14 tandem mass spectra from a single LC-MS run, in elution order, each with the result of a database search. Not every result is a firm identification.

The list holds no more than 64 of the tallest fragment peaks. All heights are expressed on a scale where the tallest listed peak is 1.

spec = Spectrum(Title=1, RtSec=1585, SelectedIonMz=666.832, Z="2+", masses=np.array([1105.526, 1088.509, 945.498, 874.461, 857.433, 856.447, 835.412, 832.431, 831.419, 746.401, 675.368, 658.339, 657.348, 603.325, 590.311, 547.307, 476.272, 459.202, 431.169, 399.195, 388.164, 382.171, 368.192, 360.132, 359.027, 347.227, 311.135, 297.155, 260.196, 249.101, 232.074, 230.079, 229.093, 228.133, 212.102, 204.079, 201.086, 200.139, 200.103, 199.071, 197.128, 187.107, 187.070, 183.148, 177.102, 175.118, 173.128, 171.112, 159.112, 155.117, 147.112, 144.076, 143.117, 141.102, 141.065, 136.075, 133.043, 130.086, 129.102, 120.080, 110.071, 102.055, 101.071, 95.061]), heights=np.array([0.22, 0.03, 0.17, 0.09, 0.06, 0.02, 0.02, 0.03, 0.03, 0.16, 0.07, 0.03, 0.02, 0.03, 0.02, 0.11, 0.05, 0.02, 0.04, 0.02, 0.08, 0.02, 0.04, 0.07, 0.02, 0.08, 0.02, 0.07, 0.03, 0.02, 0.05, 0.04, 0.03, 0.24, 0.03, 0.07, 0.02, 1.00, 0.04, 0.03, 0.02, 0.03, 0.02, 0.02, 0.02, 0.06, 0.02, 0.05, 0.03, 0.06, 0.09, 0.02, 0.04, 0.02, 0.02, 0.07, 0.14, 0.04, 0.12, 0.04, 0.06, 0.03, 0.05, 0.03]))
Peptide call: [+57.0215]-GLC[+57.0215]AQAQAESLK, moderate, 70%
Ion assignments:
101.071  immonium Q
102.055  immonium E
129.102  y1-H2O
130.086  y1-NH3
133.043  immonium C(cam)
147.112  y1
200.103  AQ internal
200.139  a2
201.086  AE internal
204.079  C[+57.0215]A-CO internal
228.133  b2
232.074  C[+57.0215]A internal
260.196  y2
347.227  y3
360.132  C[+57.0215]AQ internal
388.164  b3
399.195  AQAQ internal
431.169  C[+57.0215]AQA internal
459.202  b4
476.272  y4
547.307  y5
657.348  y6-H2O
658.339  y6-NH3
675.368  y6
746.401  y7
856.447  y8-H2O
857.433  y8-NH3
874.461  y8
945.498  y9
1088.509  y10-NH3
1105.526  y10

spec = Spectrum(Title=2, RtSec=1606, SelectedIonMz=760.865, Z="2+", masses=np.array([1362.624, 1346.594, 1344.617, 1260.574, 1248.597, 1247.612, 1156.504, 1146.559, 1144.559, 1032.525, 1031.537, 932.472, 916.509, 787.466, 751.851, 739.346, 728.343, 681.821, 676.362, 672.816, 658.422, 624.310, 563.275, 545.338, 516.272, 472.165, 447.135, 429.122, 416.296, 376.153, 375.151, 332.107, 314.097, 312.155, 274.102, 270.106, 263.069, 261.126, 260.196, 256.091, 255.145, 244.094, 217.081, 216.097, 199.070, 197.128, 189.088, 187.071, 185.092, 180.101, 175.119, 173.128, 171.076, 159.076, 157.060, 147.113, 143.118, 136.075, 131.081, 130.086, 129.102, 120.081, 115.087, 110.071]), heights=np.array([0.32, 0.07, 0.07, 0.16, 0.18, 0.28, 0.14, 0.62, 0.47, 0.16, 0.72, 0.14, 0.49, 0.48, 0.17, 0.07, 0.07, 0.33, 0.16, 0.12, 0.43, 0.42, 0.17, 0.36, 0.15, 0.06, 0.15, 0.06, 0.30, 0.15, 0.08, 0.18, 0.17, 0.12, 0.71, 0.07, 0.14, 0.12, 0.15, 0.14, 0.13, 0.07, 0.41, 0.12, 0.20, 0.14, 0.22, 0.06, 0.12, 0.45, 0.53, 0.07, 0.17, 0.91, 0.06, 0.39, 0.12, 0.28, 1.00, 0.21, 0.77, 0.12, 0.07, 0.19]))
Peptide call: IM[+15.9949]DPDQQISTAER with an M+1 precursor, moderate, 70%
Ion assignments:
175.119  y1
197.128  b2-CH4SO
261.126  b2
312.155  b3-CH4SO
376.153  b3
563.275  y5
676.362  y6
751.851  p-NH3++
932.472  y8
1144.559  y10

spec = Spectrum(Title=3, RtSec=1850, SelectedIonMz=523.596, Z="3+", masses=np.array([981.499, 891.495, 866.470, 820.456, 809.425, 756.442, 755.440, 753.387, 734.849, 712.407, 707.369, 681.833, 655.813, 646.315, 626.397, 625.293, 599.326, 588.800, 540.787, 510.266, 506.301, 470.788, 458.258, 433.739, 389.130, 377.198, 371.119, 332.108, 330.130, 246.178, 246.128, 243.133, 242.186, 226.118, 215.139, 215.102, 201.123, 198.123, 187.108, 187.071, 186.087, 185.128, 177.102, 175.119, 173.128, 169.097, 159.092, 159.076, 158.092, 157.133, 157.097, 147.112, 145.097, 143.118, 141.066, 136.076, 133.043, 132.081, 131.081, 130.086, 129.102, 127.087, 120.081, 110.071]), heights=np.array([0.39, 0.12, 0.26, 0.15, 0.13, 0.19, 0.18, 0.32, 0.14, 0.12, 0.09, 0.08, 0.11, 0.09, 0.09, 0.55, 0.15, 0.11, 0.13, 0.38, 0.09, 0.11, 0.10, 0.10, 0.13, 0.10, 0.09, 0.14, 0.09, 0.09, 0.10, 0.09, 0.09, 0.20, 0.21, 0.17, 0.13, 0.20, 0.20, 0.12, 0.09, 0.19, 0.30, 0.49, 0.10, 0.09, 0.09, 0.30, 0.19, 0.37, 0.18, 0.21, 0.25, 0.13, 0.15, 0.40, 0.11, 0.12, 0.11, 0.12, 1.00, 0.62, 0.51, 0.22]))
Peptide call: VGTDDVDLKDTAYR with an M+1 precursor, high, 90%
Bond coverage: 10 of 13
Ion assignments:
129.102  a2
136.076  immonium Y
157.097  b2
158.092  y1-NH3
175.119  y1
330.130  DDV internal
332.108  TDD internal
377.198  y6++
389.130  GTDD internal
433.739  y7++
458.258  LKDT internal
510.266  y4
540.787  y9++
625.293  y5
655.813  y11++
734.849  y13++
753.387  y6
866.470  y7
981.499  y8

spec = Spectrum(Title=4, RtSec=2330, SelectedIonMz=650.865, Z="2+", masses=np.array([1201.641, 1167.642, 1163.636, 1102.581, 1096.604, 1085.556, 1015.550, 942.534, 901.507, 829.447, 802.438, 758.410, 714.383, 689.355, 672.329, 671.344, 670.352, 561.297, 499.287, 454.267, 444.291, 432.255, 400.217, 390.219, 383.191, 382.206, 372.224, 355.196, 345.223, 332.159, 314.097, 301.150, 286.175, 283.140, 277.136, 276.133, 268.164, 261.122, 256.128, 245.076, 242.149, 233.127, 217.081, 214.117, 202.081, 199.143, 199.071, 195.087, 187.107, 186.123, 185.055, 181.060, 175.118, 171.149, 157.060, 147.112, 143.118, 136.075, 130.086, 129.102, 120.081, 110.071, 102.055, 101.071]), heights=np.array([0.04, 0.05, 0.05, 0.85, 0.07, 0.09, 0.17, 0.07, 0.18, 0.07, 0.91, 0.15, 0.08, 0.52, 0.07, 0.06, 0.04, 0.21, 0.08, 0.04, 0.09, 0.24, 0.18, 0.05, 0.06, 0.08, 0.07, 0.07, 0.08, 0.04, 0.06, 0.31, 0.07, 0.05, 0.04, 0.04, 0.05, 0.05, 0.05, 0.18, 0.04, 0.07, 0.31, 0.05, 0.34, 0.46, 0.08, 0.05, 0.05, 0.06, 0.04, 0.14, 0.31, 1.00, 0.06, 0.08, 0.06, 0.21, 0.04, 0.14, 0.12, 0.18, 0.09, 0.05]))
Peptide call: VVSNVLQESGVR[+14.0157], very low, 20%; alternatively VVSNVLQE[+14.0157]SGVR, very low, 15%
The peaks do not settle the modification site.
Ion assignments, taking the likeliest candidate:
101.071  immonium Q
102.055  immonium E
171.149  a2
186.123  NV-CO internal
187.107  VS internal
199.071  ES-H2O internal
199.143  b2
202.081  SN internal
214.117  NV internal
217.081  ES internal
242.149  LQ internal
268.164  b3-H2O
283.140  VSN-H2O internal
286.175  b3
301.150  VSN internal
345.223  y3
372.224  a4
382.206  b4-H2O
383.191  b4-NH3
400.217  b4
432.255  y4
499.287  b5
561.297  y5
671.344  y6-H2O
672.329  y6-NH3
689.355  y6
802.438  y7
901.507  y8
1015.550  y9
1085.556  y10-NH3
1102.581  y10
1201.641  y11

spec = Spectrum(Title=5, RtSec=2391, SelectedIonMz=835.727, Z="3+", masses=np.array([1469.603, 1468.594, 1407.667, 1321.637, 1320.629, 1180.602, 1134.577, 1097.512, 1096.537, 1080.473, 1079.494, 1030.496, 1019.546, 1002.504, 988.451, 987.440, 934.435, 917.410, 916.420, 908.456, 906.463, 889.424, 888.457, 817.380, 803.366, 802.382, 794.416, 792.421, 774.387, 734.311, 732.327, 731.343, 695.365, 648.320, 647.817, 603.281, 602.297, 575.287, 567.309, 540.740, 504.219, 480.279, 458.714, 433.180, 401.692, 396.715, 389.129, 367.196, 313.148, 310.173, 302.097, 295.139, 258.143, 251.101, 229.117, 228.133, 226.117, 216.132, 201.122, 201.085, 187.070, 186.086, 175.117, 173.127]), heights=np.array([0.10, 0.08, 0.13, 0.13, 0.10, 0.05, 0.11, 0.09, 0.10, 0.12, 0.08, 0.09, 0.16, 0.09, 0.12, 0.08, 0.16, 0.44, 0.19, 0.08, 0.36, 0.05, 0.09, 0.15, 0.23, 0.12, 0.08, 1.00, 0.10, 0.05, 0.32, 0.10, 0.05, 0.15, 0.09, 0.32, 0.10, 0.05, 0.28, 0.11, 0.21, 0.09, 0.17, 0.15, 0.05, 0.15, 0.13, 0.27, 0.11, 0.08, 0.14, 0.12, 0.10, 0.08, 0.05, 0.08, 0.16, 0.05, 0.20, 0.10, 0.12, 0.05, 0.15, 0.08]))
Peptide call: QPSHAVEANYSGEDLNPQSLGYK with an M+1 precursor, very high, 99%
Bond coverage: 14 of 22
Ion assignments:
173.127  SL-CO internal
186.086  AN internal
187.070  GE internal
201.085  EA internal
201.122  SL internal
226.117  b2
228.133  LN internal
229.117  VE internal
251.101  YS internal
258.143  SLG internal
295.139  b3-H2O
302.097  GED internal
310.173  y2
313.148  b3
367.196  y3
389.129  SGED internal
396.715  y7++
401.692  b8-H2O++
433.180  b4-NH3
458.714  b9-H2O++
480.279  y4
504.219  b5-NH3
540.740  b10-NH3++
567.309  y5
602.297  b6-H2O
603.281  b6-NH3
695.365  y6
731.343  b7-H2O
732.327  b7-NH3
734.311  b14-H2O++
792.421  y7
802.382  b8-H2O
803.366  b8-NH3
888.457  y8-H2O
889.424  y8-NH3
906.463  y8
916.420  b9-H2O
917.410  b9-NH3
934.435  b9
1002.504  y9-NH3
1019.546  y9
1079.494  b10-H2O
1080.473  b10-NH3
1097.512  b10
1134.577  y10
1320.629  y12
1321.637  y12 13C
1407.667  y13
1468.594  b14-NH3
1469.603  b14-NH3 13C

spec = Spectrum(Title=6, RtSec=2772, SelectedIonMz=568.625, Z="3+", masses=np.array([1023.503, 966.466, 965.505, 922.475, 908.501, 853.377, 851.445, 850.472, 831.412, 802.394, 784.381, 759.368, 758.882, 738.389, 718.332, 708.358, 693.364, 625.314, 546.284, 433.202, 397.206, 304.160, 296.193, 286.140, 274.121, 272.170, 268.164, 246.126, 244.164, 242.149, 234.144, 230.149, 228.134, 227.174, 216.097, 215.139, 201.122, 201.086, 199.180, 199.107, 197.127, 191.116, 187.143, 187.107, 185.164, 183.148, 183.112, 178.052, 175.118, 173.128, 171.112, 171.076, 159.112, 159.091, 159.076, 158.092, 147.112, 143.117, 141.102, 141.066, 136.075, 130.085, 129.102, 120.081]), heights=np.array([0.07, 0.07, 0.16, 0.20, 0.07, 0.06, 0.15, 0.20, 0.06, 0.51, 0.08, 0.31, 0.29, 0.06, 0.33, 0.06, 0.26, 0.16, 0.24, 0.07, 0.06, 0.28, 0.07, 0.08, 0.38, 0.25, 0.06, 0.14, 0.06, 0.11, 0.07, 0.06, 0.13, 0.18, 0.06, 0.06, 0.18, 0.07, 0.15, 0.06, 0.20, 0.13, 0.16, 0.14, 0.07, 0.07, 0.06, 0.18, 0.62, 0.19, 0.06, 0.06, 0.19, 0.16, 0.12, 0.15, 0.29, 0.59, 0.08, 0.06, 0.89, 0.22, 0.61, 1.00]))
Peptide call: VSTAERDILGDLEER with an M+1 precursor, very high, 99%
Bond coverage: 9 of 14
Ion assignments:
158.092  y1-NH3
159.112  a2
175.118  y1
187.107  b2
286.140  LGD internal
304.160  y2
433.202  y3
546.284  y4
708.358  y12++
718.332  y6
758.882  y13++
802.394  y14++
831.412  y7

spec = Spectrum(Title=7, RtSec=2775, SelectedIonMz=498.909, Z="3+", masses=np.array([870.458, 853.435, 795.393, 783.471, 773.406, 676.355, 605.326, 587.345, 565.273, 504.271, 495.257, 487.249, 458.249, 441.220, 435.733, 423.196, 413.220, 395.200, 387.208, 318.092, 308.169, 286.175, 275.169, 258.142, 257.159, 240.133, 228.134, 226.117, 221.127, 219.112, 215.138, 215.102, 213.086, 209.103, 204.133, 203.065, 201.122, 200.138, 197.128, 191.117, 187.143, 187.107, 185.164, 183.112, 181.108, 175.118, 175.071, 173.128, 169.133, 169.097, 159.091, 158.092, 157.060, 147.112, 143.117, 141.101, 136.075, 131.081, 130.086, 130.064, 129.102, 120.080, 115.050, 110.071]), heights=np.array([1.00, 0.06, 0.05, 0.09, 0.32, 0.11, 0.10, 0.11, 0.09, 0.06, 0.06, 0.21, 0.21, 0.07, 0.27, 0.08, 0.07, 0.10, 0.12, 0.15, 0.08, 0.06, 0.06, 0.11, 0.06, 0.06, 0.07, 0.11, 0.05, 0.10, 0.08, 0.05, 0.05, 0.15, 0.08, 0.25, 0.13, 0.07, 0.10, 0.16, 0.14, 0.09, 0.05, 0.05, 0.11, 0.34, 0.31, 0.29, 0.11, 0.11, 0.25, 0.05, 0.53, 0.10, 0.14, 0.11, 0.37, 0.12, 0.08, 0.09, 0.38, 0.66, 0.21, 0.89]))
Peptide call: SDDVAHPPAFPWR, very high, 99%
Bond coverage: 7 of 12; Specificity: one end was not made by the enzyme
Ion assignments:
110.071  immonium H
120.080  immonium F
141.101  PA-CO internal
158.092  y1-NH3
159.091  immonium W
169.097  PA internal
175.071  a2
175.118  y1
181.108  AH-CO internal
187.107  DV-CO internal
191.117  AF-CO internal
203.065  b2
209.103  AH internal
215.102  DV internal
219.112  AF internal
308.169  VAH internal
318.092  b3
387.208  y6++
423.196  DVAH internal
435.733  y7++
441.220  y3-NH3
458.249  y3
676.355  y5
773.406  y6
853.435  y7-NH3
870.458  y7

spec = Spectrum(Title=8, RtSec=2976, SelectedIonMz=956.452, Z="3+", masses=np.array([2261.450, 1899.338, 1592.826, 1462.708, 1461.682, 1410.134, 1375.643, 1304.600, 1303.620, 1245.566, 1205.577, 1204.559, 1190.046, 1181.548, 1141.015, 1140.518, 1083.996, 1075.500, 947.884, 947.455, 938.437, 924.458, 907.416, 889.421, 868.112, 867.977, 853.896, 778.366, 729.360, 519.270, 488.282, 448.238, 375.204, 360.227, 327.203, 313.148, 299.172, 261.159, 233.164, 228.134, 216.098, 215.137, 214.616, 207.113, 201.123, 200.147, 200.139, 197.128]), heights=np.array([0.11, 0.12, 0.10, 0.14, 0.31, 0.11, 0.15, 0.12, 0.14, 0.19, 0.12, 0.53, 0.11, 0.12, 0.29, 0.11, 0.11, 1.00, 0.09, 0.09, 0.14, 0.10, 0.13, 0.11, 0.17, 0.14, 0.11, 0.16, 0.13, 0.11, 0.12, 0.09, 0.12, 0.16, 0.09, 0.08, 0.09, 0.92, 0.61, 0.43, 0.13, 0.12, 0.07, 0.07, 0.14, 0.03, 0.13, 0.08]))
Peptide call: IFVQVNTSGEDSKSGIEPAEC[+57.0215]VALC[+57.0215]R with an M+1 precursor, moderate, 70%; alternatively IFVQVN[+0.9840]TSGEDSKSGIEPAEC[+57.0215]VALC[+57.0215]R, very low, 15%
Either deamidation, or the instrument picked a heavier isotope.
Ion assignments, taking the likeliest candidate:
200.139  VQ-CO internal
216.098  NT internal
228.134  VQ internal
233.164  a2
261.159  b2
327.203  VQV internal
360.227  b3
375.204  FVQ internal
448.238  y3
488.282  b4
519.270  y4
778.366  y6
907.416  y7
1075.500  y9
1140.518  y21++
1141.015  y21++ 13C
1181.548  y22-NH3++
1190.046  y22++
1204.559  y10
1245.566  y23-NH3++
1303.620  y24++
1461.682  y13

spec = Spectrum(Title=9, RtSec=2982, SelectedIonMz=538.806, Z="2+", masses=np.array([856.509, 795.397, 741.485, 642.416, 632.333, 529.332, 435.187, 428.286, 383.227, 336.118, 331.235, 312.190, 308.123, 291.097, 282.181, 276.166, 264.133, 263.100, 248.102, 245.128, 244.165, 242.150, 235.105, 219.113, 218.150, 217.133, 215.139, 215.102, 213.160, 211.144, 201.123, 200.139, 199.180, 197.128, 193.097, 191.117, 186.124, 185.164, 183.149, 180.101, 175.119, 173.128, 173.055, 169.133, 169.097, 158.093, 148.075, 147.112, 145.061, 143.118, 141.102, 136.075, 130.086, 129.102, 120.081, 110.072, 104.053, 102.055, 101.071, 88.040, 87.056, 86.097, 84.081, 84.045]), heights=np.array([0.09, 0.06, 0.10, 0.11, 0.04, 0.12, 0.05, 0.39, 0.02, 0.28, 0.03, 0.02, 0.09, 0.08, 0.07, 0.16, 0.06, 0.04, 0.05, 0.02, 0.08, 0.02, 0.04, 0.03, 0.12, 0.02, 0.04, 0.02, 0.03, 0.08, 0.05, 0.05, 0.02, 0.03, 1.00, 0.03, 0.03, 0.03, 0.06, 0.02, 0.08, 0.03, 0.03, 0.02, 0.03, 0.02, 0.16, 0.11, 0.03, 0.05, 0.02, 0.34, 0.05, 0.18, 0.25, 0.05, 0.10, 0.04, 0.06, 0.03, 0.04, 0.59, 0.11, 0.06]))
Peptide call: [+57.0215]-YDVLTPLAK, high, 85%
Bond coverage: 8 of 8
Ion assignments:
84.081  immonium K-NH3
86.097  immonium L/I
88.040  immonium D
129.102  y1-H2O
130.086  y1-NH3
136.075  immonium Y
147.112  y1
183.149  PL-CO internal
185.164  VL-CO internal
193.097  a1
197.128  LT-H2O internal
200.139  y2-H2O
201.123  y2-NH3
211.144  PL internal
213.160  VL internal
215.102  DV internal
215.139  LT internal
218.150  y2
282.181  PLA internal
308.123  a2
312.190  LTP internal
331.235  y3
336.118  b2
383.227  TPLA internal
428.286  y4
435.187  b3
529.332  y5
642.416  y6
741.485  y7
856.509  y8

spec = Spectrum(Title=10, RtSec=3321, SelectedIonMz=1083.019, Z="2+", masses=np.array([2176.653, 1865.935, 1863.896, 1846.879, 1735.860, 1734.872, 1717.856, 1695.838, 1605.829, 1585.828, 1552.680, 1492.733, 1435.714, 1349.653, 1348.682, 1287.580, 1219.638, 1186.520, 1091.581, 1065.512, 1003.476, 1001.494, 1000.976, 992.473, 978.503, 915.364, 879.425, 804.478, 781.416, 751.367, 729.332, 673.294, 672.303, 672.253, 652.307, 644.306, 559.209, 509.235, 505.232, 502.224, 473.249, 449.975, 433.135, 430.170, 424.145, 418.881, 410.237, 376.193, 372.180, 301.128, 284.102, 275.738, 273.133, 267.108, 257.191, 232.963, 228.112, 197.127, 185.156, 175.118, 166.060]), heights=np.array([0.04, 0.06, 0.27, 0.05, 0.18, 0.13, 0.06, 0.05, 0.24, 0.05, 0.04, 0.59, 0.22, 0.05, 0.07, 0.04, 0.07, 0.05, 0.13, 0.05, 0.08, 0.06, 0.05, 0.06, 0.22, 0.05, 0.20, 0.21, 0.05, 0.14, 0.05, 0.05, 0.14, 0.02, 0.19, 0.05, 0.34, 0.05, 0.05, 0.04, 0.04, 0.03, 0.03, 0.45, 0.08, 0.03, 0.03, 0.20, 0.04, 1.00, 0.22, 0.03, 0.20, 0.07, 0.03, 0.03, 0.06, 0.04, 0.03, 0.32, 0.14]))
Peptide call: YHEELGSEQLVQVFESNR with an M+1 precursor, very high, 99%
Bond coverage: 16 of 17
Ion assignments:
175.118  y1
267.108  HE internal
273.133  a2
301.128  b2
376.193  y3
430.170  b3
505.232  y4
509.235  HEEL internal
559.209  b4
644.306  a5
652.307  y5
672.303  b5
729.332  b6
751.367  y6
879.425  y7
978.503  y8
992.473  y17-NH3++
1000.976  y17++
1091.581  y9
1186.520  b10
1219.638  y10
1348.682  y11
1435.714  y12
1492.733  y13
1605.829  y14
1717.856  y15-NH3
1734.872  y15
1735.860  y15 13C
1846.879  y16-NH3
1863.896  y16

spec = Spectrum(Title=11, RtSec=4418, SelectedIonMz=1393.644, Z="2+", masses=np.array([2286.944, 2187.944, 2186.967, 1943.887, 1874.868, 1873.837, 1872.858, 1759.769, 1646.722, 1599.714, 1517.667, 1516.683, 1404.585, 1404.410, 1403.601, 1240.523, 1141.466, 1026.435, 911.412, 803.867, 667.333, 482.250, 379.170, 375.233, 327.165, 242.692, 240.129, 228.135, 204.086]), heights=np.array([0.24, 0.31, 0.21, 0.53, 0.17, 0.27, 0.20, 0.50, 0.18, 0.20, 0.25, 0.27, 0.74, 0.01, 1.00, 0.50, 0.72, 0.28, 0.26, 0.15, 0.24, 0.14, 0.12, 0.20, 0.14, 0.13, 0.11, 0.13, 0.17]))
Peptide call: GNLSQVNEALNELYVDDEDYESLR with an M+1 precursor, high, 95%
Bond coverage: 12 of 23
Ion assignments:
228.135  NL internal
375.233  y3
667.333  y5
911.412  y7
1026.435  y8
1141.466  y9
1240.523  y10
1403.601  y11
1516.683  y12
1759.769  y14
1872.858  y15
1874.868  b17
1943.887  y16
2186.967  y18

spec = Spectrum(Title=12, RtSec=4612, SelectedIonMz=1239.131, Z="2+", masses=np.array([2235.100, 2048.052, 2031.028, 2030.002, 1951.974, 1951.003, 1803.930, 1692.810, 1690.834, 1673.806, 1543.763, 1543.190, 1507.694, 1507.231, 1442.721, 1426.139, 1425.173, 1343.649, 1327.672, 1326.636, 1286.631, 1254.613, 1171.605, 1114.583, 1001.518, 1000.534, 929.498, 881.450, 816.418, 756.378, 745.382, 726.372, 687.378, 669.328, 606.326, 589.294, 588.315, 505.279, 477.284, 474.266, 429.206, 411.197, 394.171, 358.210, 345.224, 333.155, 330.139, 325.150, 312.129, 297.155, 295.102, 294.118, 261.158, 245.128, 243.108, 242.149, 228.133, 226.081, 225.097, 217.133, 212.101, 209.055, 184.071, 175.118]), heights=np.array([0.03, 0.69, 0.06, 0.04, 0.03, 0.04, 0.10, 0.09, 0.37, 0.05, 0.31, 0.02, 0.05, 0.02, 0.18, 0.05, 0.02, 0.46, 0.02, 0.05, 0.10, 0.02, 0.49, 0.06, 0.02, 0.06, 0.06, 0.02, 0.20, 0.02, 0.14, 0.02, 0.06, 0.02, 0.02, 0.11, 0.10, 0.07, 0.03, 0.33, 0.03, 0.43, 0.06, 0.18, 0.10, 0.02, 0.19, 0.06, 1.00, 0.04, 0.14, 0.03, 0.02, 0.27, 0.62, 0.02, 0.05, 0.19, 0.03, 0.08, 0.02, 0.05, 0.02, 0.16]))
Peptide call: NQSVPFIFTVGDGNAIAGVDEGLR with an M+1 precursor, very high, 99%
Bond coverage: 20 of 23
Ion assignments:
175.118  y1
217.133  PF-CO internal
225.097  b2-H2O
226.081  b2-NH3
228.133  AGV internal
242.149  IAG internal
243.108  b2
245.128  PF internal
261.158  FI internal
312.129  b3-H2O
330.139  b3
345.224  y3
358.210  PFI internal
411.197  b4-H2O
429.206  b4
474.266  y4
505.279  PFIF internal
589.294  y5
606.326  PFIFT internal
745.382  y7
816.418  y8
929.498  y9
1000.534  y10
1114.583  y11
1171.605  y12
1286.631  y13
1326.636  y14-NH3
1343.649  y14
1442.721  y15
1543.763  y16
1673.806  y17-NH3
1690.834  y17
1803.930  y18
1951.003  y19
2031.028  y20-NH3
2048.052  y20

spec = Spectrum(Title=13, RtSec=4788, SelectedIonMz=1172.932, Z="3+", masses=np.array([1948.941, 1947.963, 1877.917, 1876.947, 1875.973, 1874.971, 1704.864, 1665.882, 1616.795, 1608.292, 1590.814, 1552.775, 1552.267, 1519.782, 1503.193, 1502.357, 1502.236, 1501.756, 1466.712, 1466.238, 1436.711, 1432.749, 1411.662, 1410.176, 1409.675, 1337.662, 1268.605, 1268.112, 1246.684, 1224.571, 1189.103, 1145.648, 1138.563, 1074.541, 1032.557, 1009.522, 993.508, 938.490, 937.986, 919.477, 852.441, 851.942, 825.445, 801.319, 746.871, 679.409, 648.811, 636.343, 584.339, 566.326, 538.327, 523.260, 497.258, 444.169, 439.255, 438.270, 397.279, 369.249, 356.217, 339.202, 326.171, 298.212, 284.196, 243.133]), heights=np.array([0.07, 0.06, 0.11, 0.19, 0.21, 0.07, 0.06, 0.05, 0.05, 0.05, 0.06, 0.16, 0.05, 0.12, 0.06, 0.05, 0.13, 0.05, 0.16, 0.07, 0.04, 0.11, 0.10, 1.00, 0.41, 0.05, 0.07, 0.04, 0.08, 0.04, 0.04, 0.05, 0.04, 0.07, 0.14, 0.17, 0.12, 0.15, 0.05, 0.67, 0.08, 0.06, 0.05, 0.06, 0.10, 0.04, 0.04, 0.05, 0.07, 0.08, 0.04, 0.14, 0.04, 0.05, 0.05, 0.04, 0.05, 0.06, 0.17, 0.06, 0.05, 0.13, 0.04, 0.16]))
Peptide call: ALVQTALPWC[+57.0215]VEEPFAPLPVSTDSEIAFRDR with an M+2 precursor, high, 90%
Bond coverage: 11 of 30
Ion assignments:
284.196  b3
444.169  PWC[+57.0215] internal
497.258  y8++
566.326  b6-H2O
584.339  b6
648.811  y11++
679.409  b7-H2O
746.871  y13++
801.319  PWC[+57.0215]VEE internal
851.942  y15++
852.441  y15++ 13C
993.508  y8
1009.522  y18++
1138.563  y20++
1268.112  y22++
1268.605  y22++ 13C
1409.675  y24++
1410.176  y24++ 13C
1552.267  y27++
1552.775  y27++ 13C

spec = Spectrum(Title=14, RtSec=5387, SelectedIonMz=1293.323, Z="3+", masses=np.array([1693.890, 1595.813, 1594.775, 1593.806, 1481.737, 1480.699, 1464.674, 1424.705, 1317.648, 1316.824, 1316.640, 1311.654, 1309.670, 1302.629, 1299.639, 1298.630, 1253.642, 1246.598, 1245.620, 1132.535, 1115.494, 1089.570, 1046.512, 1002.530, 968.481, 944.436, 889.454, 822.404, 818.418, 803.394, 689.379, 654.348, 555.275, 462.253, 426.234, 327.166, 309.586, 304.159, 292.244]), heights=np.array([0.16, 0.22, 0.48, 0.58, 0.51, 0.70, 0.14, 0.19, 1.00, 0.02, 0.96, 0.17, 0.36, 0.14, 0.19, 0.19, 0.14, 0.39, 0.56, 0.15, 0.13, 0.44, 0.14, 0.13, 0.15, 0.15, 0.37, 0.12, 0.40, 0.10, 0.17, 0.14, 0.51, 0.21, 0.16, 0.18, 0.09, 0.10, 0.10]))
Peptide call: KTEGNDWLTSIAPGTAVEVSQVLGNGYSIAENIDSLK with an M+1 precursor, high, 90%
Bond coverage: 13 of 36
Ion assignments:
327.166  APGT internal
426.234  PGTAV internal
462.253  y4
555.275  PGTAVE internal
689.379  y6
818.418  y7
889.454  y8
944.436  b8
1002.530  y9
1089.570  y10
1115.494  b10-NH3
1132.535  b10
1245.620  b11
1298.630  b12-H2O
1299.639  b12-NH3
1309.670  y12
1316.640  b12
1317.648  b12 13C
1480.699  y14
1593.806  y15
1594.775  b31++

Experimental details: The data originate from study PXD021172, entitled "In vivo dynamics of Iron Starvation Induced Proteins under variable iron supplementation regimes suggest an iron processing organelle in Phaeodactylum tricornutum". Sample organism: Phaeodactylum tricornutum. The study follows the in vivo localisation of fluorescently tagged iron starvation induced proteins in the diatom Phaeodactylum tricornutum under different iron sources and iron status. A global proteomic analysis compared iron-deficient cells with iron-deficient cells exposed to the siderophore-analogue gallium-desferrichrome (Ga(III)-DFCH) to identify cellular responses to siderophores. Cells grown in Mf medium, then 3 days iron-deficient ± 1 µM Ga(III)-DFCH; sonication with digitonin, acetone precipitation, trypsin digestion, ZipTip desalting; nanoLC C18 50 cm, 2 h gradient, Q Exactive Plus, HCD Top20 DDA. Enzymatic digestion was performed using trypsin. Spectra from Q Exactive Plus.